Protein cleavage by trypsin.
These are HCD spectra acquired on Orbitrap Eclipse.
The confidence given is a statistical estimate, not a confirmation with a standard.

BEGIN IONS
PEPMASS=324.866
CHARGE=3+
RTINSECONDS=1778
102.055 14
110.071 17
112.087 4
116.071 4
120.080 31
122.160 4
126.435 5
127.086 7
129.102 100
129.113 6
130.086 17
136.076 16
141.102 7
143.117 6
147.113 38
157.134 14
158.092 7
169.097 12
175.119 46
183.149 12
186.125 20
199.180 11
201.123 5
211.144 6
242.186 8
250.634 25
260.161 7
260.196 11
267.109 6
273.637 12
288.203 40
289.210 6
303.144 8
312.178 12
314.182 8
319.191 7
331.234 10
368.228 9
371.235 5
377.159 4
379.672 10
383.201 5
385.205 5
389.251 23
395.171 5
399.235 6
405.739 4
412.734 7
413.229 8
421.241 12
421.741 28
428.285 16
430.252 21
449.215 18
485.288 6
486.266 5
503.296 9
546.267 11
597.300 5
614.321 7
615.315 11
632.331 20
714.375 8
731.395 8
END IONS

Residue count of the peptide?
Residues: 8.

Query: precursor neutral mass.
Applying (m/z − 1.00728) × 3 yields 971.576 Da.

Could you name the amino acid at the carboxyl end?
Residue: arginine (R).

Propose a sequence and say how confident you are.
LKVENTIR
Certainty: confident
Lower-ranked matches: none

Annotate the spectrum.
| m/z | ion |
|---|---|
| 102.055 | imm. E |
| 112.087 | imm. R-NH3 |
| 129.113 | imm. R |
| 158.092 | y1-NH3 |
| 175.119 | y1 |
| 186.125 | y3-H2O²⁺ |
| 242.186 | b2 |
| 288.203 | y2 |
| 319.191 | precursor-NH3³⁺ |
| 389.251 | y3 |
| 421.741 | y7-NH3²⁺ |
| 430.252 | y7²⁺ |
| 486.266 | y4-NH3 |
| 503.296 | y4 |
| 614.321 | y5-H2O |
| 615.315 | y5-NH3 |
| 632.331 | y5 |
| 714.375 | y6-NH3 |

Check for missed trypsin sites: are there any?
Missed cleavages: 1; C-terminal to K2.

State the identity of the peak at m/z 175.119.
The annotation at m/z 175.119 is y1, which stands for the last residue (R), charge 1+.